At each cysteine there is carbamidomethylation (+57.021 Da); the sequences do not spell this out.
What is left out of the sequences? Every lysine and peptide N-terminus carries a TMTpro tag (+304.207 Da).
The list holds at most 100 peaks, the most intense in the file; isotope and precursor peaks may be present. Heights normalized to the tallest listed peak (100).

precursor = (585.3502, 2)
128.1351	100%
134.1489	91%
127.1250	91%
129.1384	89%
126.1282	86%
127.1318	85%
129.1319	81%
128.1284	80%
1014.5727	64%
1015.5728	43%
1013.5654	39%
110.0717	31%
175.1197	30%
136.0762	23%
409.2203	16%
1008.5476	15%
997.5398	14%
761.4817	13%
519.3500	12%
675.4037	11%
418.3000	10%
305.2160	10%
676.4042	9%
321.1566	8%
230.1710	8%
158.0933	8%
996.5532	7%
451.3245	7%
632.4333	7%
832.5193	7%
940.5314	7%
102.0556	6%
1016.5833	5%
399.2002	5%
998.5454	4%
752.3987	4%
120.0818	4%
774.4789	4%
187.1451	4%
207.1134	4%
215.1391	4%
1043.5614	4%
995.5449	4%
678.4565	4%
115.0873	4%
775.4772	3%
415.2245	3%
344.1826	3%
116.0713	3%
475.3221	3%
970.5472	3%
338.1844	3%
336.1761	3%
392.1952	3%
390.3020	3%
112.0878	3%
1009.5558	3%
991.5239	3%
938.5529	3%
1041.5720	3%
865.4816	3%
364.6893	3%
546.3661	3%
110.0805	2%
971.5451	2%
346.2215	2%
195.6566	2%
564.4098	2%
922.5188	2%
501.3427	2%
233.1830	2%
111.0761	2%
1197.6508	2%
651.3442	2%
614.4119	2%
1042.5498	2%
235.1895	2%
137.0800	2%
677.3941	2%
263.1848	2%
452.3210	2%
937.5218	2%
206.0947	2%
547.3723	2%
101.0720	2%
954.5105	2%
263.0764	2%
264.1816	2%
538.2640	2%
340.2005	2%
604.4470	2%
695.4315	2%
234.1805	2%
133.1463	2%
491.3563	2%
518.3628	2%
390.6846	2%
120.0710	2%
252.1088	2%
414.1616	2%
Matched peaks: y1 +R at 175.1197, y2 +Y at 338.1844, y3 +A at 409.2203, y4 +E at 538.2640, y5 +I at 651.3442, y6 +T at 752.3987, b1 +L at 418.3000, b2 +T at 519.3500, b3 +I at 632.4333, b4 +E at 761.4817, b5 +A at 832.5193, y1-NH3 at 158.0933, y2-NH3 at 321.1566, y3-NH3 at 392.1952, b2-H2O at 501.3427, a1 at 390.3020, a2 at 491.3563, int TIE at 344.1826, Imm-E at 102.0556, Imm-R-NH3 at 112.0878, Imm-Y at 136.0762, intact tag at 305.2160, reporter at 126.1282, reporter at 127.1250, reporter at 127.1318, reporter at 128.1284, reporter at 128.1351, reporter at 129.1319, reporter at 129.1384, reporter at 133.1463, reporter at 134.1489, Imm-Y iso1 at 137.0800
Sequences that fit:
  LTIEAYR, 99%
Formula: C47[13C]7H89N11[15N]2O15
Monoisotopic mass: 1168.6777 Da
Matched intensity: 69%
Cleavages seen: 6 of 6
Protein match: Dystonin (Dst, Q91ZU6)
Location: 774-780
Protein's organism: Mus musculus
Observed mass: 1168.686 Da
Order taken from the database: none

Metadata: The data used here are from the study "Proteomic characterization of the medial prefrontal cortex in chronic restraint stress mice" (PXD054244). The material is from Mus musculus. Sample conditions: material: medial prefrontal cortex. The digest was prepared with trypsin. Instrument of acquisition: Orbitrap Fusion Lumos.